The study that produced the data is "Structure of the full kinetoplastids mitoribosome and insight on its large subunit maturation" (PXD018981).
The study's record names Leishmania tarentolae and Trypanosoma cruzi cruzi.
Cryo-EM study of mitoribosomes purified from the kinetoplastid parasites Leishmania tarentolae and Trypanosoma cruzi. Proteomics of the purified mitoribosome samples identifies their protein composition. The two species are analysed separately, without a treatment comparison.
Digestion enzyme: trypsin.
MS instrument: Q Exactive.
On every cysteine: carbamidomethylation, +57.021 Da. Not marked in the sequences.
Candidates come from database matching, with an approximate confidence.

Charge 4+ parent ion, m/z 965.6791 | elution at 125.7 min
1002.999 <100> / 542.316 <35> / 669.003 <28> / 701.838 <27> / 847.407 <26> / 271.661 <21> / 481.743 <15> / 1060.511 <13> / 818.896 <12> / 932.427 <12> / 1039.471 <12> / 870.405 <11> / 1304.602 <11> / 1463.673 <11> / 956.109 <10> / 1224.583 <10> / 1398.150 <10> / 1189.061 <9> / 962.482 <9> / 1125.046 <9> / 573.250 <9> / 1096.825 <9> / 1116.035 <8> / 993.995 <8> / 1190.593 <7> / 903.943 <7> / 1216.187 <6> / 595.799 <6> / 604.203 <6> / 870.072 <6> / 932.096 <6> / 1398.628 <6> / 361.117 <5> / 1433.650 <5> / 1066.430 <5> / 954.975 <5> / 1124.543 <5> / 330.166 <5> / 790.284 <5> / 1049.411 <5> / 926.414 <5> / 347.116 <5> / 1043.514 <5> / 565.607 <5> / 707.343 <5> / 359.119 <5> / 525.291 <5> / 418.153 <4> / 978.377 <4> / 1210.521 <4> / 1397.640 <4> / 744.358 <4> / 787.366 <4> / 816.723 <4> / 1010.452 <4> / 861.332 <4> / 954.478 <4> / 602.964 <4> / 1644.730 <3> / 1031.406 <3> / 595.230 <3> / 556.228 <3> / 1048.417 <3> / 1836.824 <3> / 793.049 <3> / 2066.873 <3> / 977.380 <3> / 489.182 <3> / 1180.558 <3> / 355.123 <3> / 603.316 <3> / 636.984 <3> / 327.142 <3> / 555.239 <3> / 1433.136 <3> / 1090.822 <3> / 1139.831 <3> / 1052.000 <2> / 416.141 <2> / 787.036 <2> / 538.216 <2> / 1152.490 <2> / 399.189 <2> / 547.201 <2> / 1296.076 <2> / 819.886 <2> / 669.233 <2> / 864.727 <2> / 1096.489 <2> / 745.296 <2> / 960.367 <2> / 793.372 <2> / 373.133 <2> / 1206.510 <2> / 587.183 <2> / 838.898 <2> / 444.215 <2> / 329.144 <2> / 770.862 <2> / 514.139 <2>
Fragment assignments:
y(4)++	271.661
AEQ internal	329.144
b(3)	330.166
WC internal	347.116
EQD-H2O internal	355.123
DNE internal	359.119
CAE internal	361.117
EQD internal	373.133
DNEG internal	416.141
AWC internal	418.153
b(4)	444.215
y(8)++	481.743
y(4)-NH3	525.291
y(4)	542.316
WCAE internal	547.201
b(5)-H2O	555.239
b(5)-NH3	556.228
b(5)	573.250
y(10)++	595.799
y(16)+++	602.964
y(18)+++	669.003
y(12)++	701.838
y(19)+++	707.343
b(7)	745.296
y(21)+++	793.049
y(22)+++	816.723
y(14)++	818.896
y(15)-NH3++	838.898
y(15)++	847.407
y(23)+++	870.072
y(23)+++ isotope	870.405
y(16)++	903.943
y(24)+++	932.096
y(24)+++ isotope	932.427
y(17)++	954.478
y(17)++ isotope	954.975
y(8)	962.482
b(9)-H2O	977.380
b(9)-NH3	978.377
y(18)-H2O++	993.995
y(18)++	1002.999
b(10)-H2O	1048.417
b(10)-NH3	1049.411
y(19)-NH3++	1052.000
y(19)++	1060.511
b(10)	1066.430
y(29)+++	1096.489
y(20)-NH3++	1116.035
y(20)++	1124.543
y(20)++ isotope	1125.046
y(21)-NH3++	1180.558
y(21)++	1189.061
y(10)	1190.593
y(22)++	1224.583
y(23)-NH3++	1296.076
y(23)++	1304.602
y(24)++	1397.640
y(24)++ isotope	1398.150
Suggested sequence: TLDNEGDSYAWCAEQDPTLGPHPDLDASFDPNRR
Estimated confidence: near certain, 99%
Modified residues: only the fixed ones
Formula: C164H239N47O60S
Mass error: +1.5 ppm
Intensity explained: 76%
Bond coverage: 19 of 33
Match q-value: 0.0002
Precursor neutral mass: 3858.687 Da
Order taken from the database: T1-D3, G6-D7, S8-A10, P21-H22, P23-D24, L25-D26, A27-D30, P31-R34